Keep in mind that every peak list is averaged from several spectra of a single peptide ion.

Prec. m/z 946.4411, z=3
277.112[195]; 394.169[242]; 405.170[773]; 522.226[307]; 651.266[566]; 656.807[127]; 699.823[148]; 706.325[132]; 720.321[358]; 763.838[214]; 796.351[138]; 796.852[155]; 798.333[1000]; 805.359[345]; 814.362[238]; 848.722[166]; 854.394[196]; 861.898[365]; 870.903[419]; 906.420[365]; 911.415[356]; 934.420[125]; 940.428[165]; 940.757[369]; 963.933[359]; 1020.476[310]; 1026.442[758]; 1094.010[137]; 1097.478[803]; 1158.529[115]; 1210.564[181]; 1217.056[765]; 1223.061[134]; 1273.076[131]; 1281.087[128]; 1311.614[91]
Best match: FEQPVETHWEGVSTLADLFEQSC(cam)K
Match confidence: firm
Monoisotopic mass: 2836.3014 Da | Explained intensity: 90% | Order not fixed by the main ion series: F1-E2, P4-V12, S22-K24
Matched peaks: b2 (277.112); y3 (394.169); b3 (405.170); y4 (522.226); y5 (651.266); y12^2+ (699.823); b12^2+ (720.321); b13^2+ (763.838); y6 (798.333); b14-18^2+ (805.359); b14^2+ (814.362); y22^3+ (854.394); b15-18^2+ (861.898); b15^2+ (870.903); b16^2+ (906.420); y7 (911.415); prec-18^3+ (940.428); prec-17^3+ (940.757); b17^2+ (963.933); b18^2+ (1020.476); y8 (1026.442); b19^2+ (1094.010); y9 (1097.478); b20^2+ (1158.529); y10 (1210.564); y21^2+ (1217.056); y22^2+ (1281.087); y11 (1311.614)

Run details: Species of origin: Zea mays. Tandem mass spectra were obtained by CID.